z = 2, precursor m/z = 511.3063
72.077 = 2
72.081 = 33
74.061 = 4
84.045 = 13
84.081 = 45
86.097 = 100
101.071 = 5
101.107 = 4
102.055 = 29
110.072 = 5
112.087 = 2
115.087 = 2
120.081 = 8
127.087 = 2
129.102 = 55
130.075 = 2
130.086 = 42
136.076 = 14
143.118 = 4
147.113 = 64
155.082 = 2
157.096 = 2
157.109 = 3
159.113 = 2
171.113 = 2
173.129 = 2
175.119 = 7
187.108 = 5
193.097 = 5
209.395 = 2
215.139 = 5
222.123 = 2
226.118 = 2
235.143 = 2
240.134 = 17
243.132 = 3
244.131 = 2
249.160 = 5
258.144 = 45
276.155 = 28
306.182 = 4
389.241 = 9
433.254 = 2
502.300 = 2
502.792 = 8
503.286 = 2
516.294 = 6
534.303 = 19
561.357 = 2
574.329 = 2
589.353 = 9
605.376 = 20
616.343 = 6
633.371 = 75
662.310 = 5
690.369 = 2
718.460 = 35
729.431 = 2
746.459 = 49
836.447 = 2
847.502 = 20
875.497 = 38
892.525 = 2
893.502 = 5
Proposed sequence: RLYTVIEK (confidence 0.99)
Modifications: none
Molecular formula: C47H80N12O13
Calculated monoisotopic mass: 1020.5968 Da
Error: +1.2 ppm
Share of listed intensity explained: 87%
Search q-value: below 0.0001
Precursor neutral mass: 1020.598 Da
Order not fixed by the main ion series: R1-Y3
Fragment assignments:
72.077 = 2 ?
72.081 = 33 immonium V
74.061 = 4 immonium T
84.045 = 13 immonium E-H2O
84.081 = 45 immonium K-NH3
86.097 = 100 immonium L/I
101.071 = 5 ?
101.107 = 4 immonium K
102.055 = 29 immonium E
110.072 = 5 ?
112.087 = 2 immonium R-NH3
115.087 = 2 ?
120.081 = 8 ?
127.087 = 2 ?
129.102 = 55 y1-H2O
130.075 = 2 ?
130.086 = 42 y1-NH3
136.076 = 14 immonium Y
143.118 = 4 ?
147.113 = 64 y1
155.082 = 2 ?
157.096 = 2 ?
157.109 = 3 ?
159.113 = 2 ?
171.113 = 2 ?
173.129 = 2 ?
175.119 = 7 ?
187.108 = 5 ?
193.097 = 5 ?
209.395 = 2 ?
215.139 = 5 int(IE-CO)
222.123 = 2 ?
226.118 = 2 ?
235.143 = 2 ?
240.134 = 17 ?
243.132 = 3 int(IE)
244.131 = 2 ?
249.160 = 5 ?
258.144 = 45 y2-H2O
276.155 = 28 y2
306.182 = 4 ?
389.241 = 9 y3
433.254 = 2 b3
502.300 = 2 precursor-H2O++
502.792 = 8 precursor-NH3++
503.286 = 2 ?
516.294 = 6 b4-H2O
534.303 = 19 b4
561.357 = 2 ?
574.329 = 2 ?
589.353 = 9 y5
605.376 = 20 a5
616.343 = 6 b5-NH3
633.371 = 75 b5
662.310 = 5 ?
690.369 = 2 ?
718.460 = 35 a6
729.431 = 2 b6-NH3
746.459 = 49 b6
836.447 = 2 ?
847.502 = 20 a7
875.497 = 38 b7
892.525 = 2 ?
893.502 = 5 ?

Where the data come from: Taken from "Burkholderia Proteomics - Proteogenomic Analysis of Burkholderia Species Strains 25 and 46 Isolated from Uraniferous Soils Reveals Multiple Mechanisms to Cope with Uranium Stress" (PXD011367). The sample was sourced from Burkholderia sp. H5.7(2011). Protease: trypsin. Mass spectrometer used: Q Exactive.